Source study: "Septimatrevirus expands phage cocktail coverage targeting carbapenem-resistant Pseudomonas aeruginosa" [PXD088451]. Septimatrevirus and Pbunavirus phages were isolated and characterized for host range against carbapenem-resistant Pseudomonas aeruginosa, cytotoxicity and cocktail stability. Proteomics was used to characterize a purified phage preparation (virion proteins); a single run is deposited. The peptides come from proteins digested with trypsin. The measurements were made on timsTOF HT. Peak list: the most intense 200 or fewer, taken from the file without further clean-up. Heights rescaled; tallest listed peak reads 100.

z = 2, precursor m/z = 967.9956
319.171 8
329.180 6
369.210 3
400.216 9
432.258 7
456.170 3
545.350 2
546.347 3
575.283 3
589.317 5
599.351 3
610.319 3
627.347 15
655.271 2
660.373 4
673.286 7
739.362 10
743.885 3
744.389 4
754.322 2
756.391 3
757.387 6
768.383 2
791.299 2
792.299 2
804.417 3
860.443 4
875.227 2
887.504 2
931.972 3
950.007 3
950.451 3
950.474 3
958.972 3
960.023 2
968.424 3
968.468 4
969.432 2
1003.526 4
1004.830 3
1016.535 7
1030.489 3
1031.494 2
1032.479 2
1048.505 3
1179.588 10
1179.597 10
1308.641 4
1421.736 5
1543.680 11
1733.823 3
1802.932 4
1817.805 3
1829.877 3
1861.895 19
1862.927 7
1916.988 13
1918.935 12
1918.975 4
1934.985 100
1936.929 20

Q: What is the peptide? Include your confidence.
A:
#1 NTLANLEYENLDILGSR	0.99

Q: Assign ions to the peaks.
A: 319.171 is y3, 329.180 is b3, 400.216 is b4, 432.258 is y4, 545.350 is y5, 599.351 is a6, 610.319 is b6-NH3, 627.347 is b6, 660.373 is y6, 739.362 is b7-NH3, 756.391 is b7, 768.383 is y13++, 860.443 is y15++, 887.504 is y8, 958.972 is precursor-H2O++, 1016.535 is y9, 1030.489 is b9-H2O, 1031.494 is b9-H2O isotope, 1048.505 is b9, 1179.597 is y10, 1308.641 is y11, 1421.736 is y12, 1802.932 is y16-H2O, 1934.985 is precursor